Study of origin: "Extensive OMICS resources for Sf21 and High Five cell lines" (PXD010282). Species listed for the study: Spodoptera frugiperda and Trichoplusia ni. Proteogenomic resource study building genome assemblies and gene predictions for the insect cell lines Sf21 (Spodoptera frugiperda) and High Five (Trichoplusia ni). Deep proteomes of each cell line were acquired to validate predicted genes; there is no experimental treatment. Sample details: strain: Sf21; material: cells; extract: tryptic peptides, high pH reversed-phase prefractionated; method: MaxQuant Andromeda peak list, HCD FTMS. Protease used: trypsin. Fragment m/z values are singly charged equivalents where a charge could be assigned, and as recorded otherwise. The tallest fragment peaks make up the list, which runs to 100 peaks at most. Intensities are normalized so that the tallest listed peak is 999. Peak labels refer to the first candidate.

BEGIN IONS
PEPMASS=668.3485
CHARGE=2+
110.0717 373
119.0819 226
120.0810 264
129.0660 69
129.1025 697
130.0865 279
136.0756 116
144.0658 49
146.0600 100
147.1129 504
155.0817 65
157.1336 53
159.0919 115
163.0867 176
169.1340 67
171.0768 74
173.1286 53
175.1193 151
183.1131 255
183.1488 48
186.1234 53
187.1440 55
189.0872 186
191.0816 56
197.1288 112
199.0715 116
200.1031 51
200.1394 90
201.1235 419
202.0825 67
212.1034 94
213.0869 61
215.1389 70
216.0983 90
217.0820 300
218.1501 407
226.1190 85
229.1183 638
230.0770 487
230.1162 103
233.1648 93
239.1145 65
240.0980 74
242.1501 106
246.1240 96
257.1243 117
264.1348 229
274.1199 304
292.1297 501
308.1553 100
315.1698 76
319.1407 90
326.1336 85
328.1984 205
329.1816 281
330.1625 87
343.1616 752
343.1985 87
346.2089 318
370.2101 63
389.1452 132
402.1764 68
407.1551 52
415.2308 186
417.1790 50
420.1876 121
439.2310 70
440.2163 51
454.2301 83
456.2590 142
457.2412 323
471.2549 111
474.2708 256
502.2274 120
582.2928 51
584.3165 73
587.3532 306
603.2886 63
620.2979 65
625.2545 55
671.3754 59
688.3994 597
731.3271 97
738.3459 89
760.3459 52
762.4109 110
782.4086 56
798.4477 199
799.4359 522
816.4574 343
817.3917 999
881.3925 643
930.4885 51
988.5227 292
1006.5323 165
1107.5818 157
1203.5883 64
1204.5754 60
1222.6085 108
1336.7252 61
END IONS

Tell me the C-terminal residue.
Lysine, i.e. K.

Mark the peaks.
m/z 129.1025: y1-H2O
m/z 130.0865: y1-NH3
m/z 147.1129: y1
m/z 159.0919: W immonium
m/z 200.1394: y2-H2O
m/z 201.1235: a2
m/z 218.1501: y2
m/z 229.1183: b2
m/z 328.1984: y3-H2O
m/z 329.1816: y3-NH3
m/z 330.1625: b3
m/z 343.1985: int(QTL)
m/z 346.2089: y3
m/z 370.2101: int(LQQ)
m/z 389.1452: int(DTW[Trp->Kynurenin]-H2O)
m/z 402.1764: int(TW[Trp->Kynurenin]Q-H2O)
m/z 407.1551: int(DTW[Trp->Kynurenin])
m/z 420.1876: int(TW[Trp->Kynurenin]Q)
m/z 456.2590: y4-H2O
m/z 457.2412: y4-NH3
m/z 471.2549: int(QTLQ)
m/z 474.2708: y4
m/z 502.2274: b4-H2O
m/z 587.3532: y5
m/z 603.2886: y10-NH3++
m/z 671.3754: y6-NH3
m/z 688.3994: y6
m/z 798.4477: y7-H2O
m/z 799.4359: y7-NH3
m/z 816.4574: y7
m/z 988.5227: y8-H2O
m/z 1006.5323: y8
m/z 1107.5818: y9
m/z 1222.6085: y10

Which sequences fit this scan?
LDTW[Trp->Kynurenin]QTLQQAK (high)

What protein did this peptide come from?
Extended synaptotagmin-1 isoform X1 (LOC118262409, A0A9R0EFH1, Spodoptera frugiperda), residues 403 to 413.

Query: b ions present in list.
b2 and b3.

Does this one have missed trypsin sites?
No missed sites.

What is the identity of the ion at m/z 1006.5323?
The annotation at m/z 1006.5323 is y8, which stands for the last 8 residues (WQTLQQAK), charge 1+.